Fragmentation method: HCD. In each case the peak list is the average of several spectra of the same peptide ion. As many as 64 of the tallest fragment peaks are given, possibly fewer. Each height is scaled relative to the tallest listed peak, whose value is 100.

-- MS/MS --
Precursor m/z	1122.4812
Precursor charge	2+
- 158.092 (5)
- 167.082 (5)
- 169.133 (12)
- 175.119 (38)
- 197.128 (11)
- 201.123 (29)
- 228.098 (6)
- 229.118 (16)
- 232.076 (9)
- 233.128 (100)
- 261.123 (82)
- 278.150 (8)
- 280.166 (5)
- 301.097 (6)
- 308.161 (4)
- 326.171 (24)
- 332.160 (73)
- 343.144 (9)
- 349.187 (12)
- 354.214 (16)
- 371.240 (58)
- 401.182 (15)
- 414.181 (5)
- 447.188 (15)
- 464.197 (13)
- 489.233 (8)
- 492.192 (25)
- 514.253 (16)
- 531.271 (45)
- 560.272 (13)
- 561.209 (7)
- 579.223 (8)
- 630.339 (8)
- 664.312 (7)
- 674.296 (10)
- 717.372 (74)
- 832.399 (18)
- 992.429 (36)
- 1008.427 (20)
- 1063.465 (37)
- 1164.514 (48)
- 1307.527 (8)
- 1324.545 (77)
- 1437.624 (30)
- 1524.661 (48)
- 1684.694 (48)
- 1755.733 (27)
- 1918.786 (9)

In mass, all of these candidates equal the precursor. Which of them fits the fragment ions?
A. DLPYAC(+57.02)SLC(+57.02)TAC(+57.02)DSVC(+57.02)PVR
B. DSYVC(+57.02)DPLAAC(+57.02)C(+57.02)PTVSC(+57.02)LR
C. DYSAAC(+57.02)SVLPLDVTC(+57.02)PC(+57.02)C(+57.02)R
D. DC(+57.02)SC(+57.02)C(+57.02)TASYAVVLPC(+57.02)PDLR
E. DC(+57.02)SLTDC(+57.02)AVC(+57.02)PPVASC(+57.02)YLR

A

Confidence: high, 99%
Peak annotations: {"175.119": "y1+", "371.240": "y3+", "531.271": "y4+", "630.339": "y5+", "717.372": "y6+", "832.399": "y7+", "992.429": "y8+", "1063.465": "y9+", "1164.514": "y10+", "1324.545": "y11+", "1437.624": "y12+", "1524.661": "y13+", "1684.694": "y14+", "1755.733": "y15+", "1918.786": "y16+", "1008.427": "y17++", "229.118": "b2+", "326.171": "b3+", "489.233": "b4+", "560.272": "b5+", "158.092": "y1-NH3+", "354.214": "y3-NH3+", "1307.527": "y11-NH3+", "308.161": "b3-H2O+", "201.123": "a2+", "169.133": "internal-PV-CO", "197.128": "internal-PV", "232.076": "internal-AC(+57.02)", "233.128": "internal-PY-CO", "261.123": "internal-PY", "332.160": "internal-PYA", "492.192": "internal-PYAC(+57.02)", "579.223": "internal-PYAC(+57.02)S"}